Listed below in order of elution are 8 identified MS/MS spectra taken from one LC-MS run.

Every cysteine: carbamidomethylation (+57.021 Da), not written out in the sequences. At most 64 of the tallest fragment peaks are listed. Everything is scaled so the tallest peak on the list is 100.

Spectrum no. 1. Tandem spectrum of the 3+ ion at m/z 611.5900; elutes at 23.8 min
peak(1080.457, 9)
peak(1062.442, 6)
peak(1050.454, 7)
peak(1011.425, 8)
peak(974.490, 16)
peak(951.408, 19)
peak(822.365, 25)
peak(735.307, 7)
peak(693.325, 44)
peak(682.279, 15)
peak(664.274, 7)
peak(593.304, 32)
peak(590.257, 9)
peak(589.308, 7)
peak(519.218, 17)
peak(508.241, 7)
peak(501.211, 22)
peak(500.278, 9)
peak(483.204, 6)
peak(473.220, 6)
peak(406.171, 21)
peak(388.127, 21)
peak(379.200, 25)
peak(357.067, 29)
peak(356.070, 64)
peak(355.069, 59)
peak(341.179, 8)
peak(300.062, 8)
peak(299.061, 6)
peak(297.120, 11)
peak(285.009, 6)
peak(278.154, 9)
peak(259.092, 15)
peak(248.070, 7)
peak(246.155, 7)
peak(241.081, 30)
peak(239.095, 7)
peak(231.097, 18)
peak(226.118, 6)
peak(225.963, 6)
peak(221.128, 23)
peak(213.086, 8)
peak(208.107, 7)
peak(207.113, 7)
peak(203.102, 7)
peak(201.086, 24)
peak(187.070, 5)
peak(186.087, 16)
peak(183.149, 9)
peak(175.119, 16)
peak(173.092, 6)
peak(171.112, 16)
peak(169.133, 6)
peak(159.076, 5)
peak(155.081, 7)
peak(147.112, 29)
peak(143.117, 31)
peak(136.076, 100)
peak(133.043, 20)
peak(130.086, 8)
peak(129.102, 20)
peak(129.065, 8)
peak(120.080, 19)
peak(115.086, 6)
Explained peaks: 147.112 (y1), 278.154 (y2), 379.200 (y3), 508.241 (y4), 693.325 (y6), 822.365 (y7), 951.408 (y8), 1080.457 (y9), 248.070 (b2), 519.218 (b5), 682.279 (b6), 1011.425 (b9), 129.102 (y1-18), 130.086 (y1-17), 1062.442 (y9-18), 388.127 (b4-18), 501.211 (b5-18), 664.274 (b6-18), 735.307 (b7-18), 133.043 (a1), 136.076 (Imm-Y)
Candidates:
#1 CSGTIYAEEEGQETMK, 90%

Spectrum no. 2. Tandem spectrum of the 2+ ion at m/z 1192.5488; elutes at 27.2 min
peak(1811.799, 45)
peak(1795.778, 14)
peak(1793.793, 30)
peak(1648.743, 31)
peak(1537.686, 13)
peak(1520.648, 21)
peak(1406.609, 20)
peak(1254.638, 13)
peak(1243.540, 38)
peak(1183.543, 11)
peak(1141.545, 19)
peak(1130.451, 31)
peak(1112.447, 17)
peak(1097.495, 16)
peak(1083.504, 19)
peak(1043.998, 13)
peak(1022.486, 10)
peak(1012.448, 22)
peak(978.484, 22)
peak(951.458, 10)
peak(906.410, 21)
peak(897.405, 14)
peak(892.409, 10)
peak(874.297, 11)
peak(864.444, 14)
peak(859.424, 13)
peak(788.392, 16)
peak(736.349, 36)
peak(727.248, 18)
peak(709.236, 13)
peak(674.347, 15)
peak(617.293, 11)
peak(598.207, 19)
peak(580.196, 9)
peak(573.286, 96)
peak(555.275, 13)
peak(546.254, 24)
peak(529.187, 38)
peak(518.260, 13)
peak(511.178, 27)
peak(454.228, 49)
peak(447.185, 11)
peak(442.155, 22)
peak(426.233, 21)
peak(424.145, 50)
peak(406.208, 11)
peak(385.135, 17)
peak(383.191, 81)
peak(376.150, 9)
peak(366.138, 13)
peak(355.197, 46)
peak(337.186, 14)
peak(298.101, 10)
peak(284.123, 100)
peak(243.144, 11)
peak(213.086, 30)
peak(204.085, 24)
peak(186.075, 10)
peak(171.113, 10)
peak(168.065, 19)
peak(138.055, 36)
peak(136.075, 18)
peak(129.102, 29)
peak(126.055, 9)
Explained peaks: 573.286 (y6), 736.349 (y7), 864.444 (y8), 978.484 (y9), 1141.545 (y10), 1254.638 (y11), 1043.998 (y19^2), 298.101 (b3), 385.135 (b4), 442.155 (b5), 529.187 (b6), 874.297 (b9), 1130.451 (b11), 1243.540 (b12), 1406.609 (b13), 1520.648 (b14), 1648.743 (b15), 1811.799 (b16), 906.410 (b16^2), 1012.448 (b18^2), 1097.495 (b20^2), 555.275 (y6-18), 424.145 (b5-18), 511.178 (b6-18), 598.207 (b7-18), 727.248 (b8-18), 1112.447 (b11-18), 1793.793 (b16-18), 897.405 (b16-18^2), 1183.543 (precursor-18^2), 171.113 (AV internal), 213.086 (PD internal), 243.144 (NK internal), 284.123 (PDA internal), 376.150 (YPD internal), 383.191 (PDAV internal), 406.208 (YNK internal), 447.185 (YPDA internal), 454.228 (PDAVA internal), 136.075 (Imm-Y)
Candidates:
#1 (pyro)-QADSGSSEEKQLYNKYPDAVAT, 99%

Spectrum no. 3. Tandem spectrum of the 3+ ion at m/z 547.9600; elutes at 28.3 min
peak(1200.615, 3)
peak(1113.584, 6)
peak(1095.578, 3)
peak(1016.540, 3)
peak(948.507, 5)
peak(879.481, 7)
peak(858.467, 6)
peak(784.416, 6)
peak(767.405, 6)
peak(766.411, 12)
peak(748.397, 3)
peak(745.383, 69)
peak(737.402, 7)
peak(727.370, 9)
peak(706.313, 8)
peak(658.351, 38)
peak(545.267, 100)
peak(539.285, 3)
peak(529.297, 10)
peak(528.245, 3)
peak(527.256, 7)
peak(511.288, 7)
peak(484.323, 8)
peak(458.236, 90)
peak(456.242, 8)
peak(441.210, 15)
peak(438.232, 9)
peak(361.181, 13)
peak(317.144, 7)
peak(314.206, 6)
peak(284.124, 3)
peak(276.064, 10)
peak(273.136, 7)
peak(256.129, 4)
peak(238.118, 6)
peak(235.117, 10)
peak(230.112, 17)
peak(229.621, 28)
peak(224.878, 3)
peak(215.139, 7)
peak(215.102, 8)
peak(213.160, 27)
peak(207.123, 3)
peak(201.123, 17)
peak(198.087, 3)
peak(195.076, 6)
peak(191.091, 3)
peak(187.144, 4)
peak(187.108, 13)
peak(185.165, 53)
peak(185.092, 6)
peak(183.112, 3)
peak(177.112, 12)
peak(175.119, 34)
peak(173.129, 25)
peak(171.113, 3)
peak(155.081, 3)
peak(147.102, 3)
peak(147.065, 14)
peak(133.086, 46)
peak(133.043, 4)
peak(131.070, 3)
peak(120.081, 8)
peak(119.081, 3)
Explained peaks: 175.119 (y1), 361.181 (y3), 458.236 (y4), 229.621 (y4^2), 545.267 (y5), 273.136 (y5^2), 658.351 (y6), 745.383 (y7), 858.467 (y8), 1016.540 (y10), 1113.584 (y11), 1200.615 (y12), 213.160 (b2), 314.206 (b3), 529.297 (b5), 784.416 (b8), 441.210 (y4-17), 527.256 (y5-18), 528.245 (y5-17), 727.370 (y7-18), 1095.578 (y11-18), 511.288 (b5-18), 766.411 (b8-18), 185.165 (a2), 155.081 (PG internal), 173.129 (LS-28 internal), 183.112 (LS-18 internal), 185.092 (SP internal), 187.144 (LT-28 internal), 201.123 (LS internal), 215.139 (LT internal), 230.112 (TQ internal), 238.118 (PGT-18 internal), 256.129 (PGT internal), 284.124 (PGE internal), 317.144 (TQS internal), 456.242 (PGTLS internal)
Candidates:
#1 VLTQSPGTLSLSPGER, 90%

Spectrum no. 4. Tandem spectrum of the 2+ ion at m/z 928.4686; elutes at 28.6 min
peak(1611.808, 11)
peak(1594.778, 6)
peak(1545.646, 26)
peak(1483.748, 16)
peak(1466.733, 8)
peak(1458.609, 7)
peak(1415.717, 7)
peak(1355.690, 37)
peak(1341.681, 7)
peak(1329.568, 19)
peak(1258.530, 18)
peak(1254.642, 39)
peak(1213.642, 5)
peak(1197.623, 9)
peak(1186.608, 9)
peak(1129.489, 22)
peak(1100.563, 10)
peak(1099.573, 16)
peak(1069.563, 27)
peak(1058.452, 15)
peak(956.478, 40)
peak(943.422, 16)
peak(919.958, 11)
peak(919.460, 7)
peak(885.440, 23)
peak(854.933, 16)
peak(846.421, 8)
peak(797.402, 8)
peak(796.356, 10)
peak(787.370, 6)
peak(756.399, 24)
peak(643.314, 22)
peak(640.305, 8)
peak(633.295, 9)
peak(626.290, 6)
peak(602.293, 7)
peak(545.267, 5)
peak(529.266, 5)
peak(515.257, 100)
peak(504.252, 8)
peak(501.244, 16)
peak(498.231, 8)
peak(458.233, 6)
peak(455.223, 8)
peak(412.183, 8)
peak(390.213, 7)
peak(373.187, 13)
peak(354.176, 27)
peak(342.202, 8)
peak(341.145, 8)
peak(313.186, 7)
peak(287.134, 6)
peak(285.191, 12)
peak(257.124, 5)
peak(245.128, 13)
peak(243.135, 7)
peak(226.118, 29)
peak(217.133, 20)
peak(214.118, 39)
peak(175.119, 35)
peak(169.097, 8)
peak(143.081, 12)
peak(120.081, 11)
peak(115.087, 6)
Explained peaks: 175.119 (y1), 515.257 (y4), 643.314 (y5), 756.399 (y6), 885.440 (y7), 956.478 (y8), 1069.563 (y9), 1197.623 (y10), 1254.642 (y11), 1355.690 (y12), 1483.748 (y13), 1611.808 (y14), 854.933 (y15^2), 245.128 (b2), 373.187 (b3), 501.244 (b4), 602.293 (b5), 787.370 (b7), 1341.681 (b12), 498.231 (y4-17), 626.290 (y5-17), 1466.733 (y13-17), 1594.778 (y14-17), 797.402 (y14-18^2), 846.421 (y15-17^2), 217.133 (a2), 919.460 (precursor-18^2), 919.958 (precursor-17^2), 226.118 (PQ internal), 243.135 (EL internal), 257.124 (QQ internal), 287.134 (QTG internal), 313.186 (QLA internal), 341.145 (PQD internal), 354.176 (PQQ internal), 455.223 (PQQT internal), 640.305 (PQQTGQ internal), 120.081 (Imm-F)
Candidates:
#1 FPQQTGQLAELQPQDR, 99%

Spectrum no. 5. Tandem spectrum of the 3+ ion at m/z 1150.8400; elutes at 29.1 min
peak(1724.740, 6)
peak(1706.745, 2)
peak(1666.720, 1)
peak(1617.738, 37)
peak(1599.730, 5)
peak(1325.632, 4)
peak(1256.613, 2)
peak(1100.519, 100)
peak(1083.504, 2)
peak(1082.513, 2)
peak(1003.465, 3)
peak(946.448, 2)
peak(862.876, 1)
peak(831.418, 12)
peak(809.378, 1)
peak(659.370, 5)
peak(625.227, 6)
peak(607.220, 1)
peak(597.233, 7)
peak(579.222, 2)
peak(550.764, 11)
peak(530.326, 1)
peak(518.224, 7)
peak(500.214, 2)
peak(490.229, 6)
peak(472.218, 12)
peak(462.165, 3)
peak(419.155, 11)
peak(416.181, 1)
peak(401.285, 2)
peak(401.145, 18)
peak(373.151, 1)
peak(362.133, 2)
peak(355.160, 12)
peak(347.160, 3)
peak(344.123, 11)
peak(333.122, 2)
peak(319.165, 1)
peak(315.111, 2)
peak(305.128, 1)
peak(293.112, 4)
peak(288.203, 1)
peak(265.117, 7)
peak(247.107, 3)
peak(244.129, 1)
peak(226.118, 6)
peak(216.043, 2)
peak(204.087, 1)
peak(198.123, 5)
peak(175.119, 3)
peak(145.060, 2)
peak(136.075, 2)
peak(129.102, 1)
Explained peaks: 175.119 (y1), 288.203 (y2), 401.285 (y3), 530.326 (y4), 659.370 (y5), 831.418 (y7), 946.448 (y8), 1003.465 (y9), 1100.519 (y10), 550.764 (y10^2), 1256.613 (y12), 344.123 (b3), 401.145 (b4), 1082.513 (y10-18), 1083.504 (y10-17), 1724.740 (b14-18), 862.876 (b14-18^2), 265.117 (EY-28 internal), 293.112 (EY internal), 136.075 (Imm-Y)
Candidates:
#1 (carb)-QGN(deam)GNKFYSEKECREYCGVPGDGDEELLR, 85%

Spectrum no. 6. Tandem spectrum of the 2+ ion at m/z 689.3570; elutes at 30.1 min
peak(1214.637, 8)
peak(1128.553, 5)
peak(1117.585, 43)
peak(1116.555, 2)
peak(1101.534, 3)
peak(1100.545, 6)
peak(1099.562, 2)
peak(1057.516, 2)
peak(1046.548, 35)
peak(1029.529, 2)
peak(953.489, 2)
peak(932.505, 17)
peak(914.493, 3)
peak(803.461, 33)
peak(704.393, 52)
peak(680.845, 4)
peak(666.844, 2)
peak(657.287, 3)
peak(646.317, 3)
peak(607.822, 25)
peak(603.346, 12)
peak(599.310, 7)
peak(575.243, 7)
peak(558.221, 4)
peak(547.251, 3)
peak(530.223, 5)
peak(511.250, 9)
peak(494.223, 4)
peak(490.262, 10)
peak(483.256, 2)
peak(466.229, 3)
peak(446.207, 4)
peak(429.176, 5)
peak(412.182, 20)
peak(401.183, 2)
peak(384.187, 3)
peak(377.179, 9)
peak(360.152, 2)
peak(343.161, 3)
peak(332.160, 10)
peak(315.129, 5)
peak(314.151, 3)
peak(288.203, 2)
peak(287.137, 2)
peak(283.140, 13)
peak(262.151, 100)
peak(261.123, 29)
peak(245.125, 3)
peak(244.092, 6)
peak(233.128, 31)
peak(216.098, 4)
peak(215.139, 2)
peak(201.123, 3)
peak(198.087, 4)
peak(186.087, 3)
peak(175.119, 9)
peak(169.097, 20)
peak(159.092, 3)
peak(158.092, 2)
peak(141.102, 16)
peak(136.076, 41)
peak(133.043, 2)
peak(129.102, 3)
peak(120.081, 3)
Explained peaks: 175.119 (y1), 262.151 (y2), 377.179 (y3), 490.262 (y4), 603.346 (y5), 704.393 (y6), 803.461 (y7), 932.505 (y8), 1046.548 (y9), 1117.585 (y10), 1214.637 (y11), 607.822 (y11^2), 261.123 (b2), 332.160 (b3), 446.207 (b4), 575.243 (b5), 1116.555 (b10), 158.092 (y1-17), 245.125 (y2-17), 360.152 (y3-17), 914.493 (y8-18), 1029.529 (y9-17), 599.310 (y11-17^2), 314.151 (b3-18), 429.176 (b4-17), 558.221 (b5-17), 657.287 (b6-17), 233.128 (a2), 547.251 (a5), 680.845 (precursor-17^2), 141.102 (PA-28 internal), 169.097 (PA internal), 186.087 (AN internal), 201.123 (VT internal), 215.139 (TL internal), 216.098 (NE-28 internal), 244.092 (NE internal), 283.140 (PAN internal), 315.129 (ANE internal), 343.161 (NEV internal), 412.182 (PANE internal), 511.250 (PANEV internal), 136.076 (Imm-Y)
Candidates:
#1 YPANEVTLLDSR, 99%

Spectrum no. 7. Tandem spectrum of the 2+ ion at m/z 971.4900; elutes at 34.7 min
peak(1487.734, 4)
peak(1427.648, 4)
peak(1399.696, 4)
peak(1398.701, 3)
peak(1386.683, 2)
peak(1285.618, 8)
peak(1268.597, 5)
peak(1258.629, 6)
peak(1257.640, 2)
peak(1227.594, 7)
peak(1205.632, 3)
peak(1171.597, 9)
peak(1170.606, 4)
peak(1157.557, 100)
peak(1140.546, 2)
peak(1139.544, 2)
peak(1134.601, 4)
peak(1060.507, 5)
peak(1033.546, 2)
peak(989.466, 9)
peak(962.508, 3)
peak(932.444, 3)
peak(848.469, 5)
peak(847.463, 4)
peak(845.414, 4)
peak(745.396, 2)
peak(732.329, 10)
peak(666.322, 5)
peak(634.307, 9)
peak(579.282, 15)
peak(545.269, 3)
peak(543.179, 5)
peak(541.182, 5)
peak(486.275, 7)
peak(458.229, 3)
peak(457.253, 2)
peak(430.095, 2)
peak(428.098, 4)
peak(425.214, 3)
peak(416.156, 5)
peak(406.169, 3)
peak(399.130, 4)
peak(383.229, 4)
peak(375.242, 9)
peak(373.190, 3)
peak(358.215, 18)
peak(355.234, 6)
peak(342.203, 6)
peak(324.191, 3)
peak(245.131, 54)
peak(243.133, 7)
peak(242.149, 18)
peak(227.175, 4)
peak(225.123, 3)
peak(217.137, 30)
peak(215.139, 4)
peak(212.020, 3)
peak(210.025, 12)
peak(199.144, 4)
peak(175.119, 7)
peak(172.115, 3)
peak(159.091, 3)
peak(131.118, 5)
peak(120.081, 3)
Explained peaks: 175.119 (y1), 425.214 (y3), 732.329 (y6), 845.414 (y7), 932.444 (y8), 989.466 (y9), 1060.507 (y10), 1157.557 (y11), 579.282 (y11^2), 1285.618 (y12), 1398.701 (y13), 1139.544 (y11-18), 1268.597 (y12-17), 634.307 (y12-18^2), 355.234 (LLQ internal), 358.215 (MLL internal), 486.275 (MLLQ internal), 1140.546 (y11-18 M+1), 1399.696 (y13 M+1)
Candidates:
#1 (ac)-RTMLLQPAGSLGSYSYR, 90%

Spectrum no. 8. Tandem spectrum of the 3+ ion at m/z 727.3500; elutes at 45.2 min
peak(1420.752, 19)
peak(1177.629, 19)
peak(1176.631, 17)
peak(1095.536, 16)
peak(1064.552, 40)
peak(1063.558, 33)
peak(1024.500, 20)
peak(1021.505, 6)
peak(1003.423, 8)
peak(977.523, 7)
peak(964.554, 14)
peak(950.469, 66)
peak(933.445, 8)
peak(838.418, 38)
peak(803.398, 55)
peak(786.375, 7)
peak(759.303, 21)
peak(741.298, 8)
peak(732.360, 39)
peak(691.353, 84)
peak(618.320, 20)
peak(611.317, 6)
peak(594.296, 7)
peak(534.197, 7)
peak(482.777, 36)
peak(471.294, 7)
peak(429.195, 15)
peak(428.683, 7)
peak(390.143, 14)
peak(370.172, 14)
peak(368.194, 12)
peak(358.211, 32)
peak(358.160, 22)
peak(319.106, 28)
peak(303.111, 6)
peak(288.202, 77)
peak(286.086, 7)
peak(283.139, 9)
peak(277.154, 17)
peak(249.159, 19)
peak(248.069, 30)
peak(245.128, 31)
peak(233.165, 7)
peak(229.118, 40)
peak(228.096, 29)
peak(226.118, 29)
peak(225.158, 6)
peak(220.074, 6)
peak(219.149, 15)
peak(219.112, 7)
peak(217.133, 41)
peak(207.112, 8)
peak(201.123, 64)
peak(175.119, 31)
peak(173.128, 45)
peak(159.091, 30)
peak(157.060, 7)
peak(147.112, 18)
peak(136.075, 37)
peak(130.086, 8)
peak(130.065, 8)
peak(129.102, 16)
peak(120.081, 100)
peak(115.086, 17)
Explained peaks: 175.119 (y1), 288.202 (y2), 618.320 (y5), 732.360 (y6), 803.398 (y7), 950.469 (y8), 1063.558 (y9), 1176.631 (y10), 1420.752 (y12), 248.069 (b2), 319.106 (b3), 390.143 (b4), 534.197 (b6), 759.303 (b8), 1003.423 (b10), 786.375 (y7-17), 933.445 (y8-17), 741.298 (b8-18), 220.074 (a2), 283.139 (GPQ internal), 303.111 (CAA internal), 358.211 (PFL internal), 370.172 (SGPQ internal), 471.294 (PFLL internal), 120.081 (Imm-F), 1064.552 (y9 M+1), 1177.629 (y10 M+1)
Candidates:
#1 SCAASGPQPFLLFANSQDIR via the M+1 peak, 90%

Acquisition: The analysed material came from Homo sapiens. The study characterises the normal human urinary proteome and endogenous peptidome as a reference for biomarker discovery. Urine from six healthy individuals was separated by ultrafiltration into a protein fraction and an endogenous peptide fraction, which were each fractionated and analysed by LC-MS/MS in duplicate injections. Recorded for this sample: material: urine; clinical group: healthy; extract: protein fraction (ultrafiltration retentate, digested); fraction: fraction 3-5; method: LC-MS/MS, Q Exactive. The fragmentation method was HCD.